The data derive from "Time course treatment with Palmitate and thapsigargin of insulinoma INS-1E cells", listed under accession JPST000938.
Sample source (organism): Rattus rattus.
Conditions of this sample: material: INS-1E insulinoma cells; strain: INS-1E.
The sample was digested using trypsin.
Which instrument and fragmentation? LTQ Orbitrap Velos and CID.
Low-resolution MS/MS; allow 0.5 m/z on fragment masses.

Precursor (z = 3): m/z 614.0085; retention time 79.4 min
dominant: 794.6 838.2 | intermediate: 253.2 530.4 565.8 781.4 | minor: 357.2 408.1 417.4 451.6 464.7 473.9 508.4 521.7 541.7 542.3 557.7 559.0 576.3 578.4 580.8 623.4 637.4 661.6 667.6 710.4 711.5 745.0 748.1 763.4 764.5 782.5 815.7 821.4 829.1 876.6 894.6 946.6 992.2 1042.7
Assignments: y2+ (253.2), y4+ (508.4), b7++ (530.4), b8++ (565.8), y5+ (623.4), y6+ (710.4), y6+ 13C (711.5), b11++ (745.0), y7-H2O+ (763.4), y7-H2O+ 13C (764.5), y7+ (781.4), y7+ 13C (782.5), b12++ (794.6), b13-H2O++ (829.1), b13++ (838.2), y8-H2O+ (876.6), y8+ (894.6), b6+ (946.6), b7-NH3+ (1042.7)
Best hit: [+304.2054]-QALESILASDRVSF
Est. probability: 99%
Alternative assignments: none
Modifications: an iTRAQ 8-plex tag on the N-terminus
Calculated mass: 1839.0045 Da
Precursor error: -0.4 ppm
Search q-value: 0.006
Measured neutral mass: 1839.004 Da
Specificity: one end was not made by the enzyme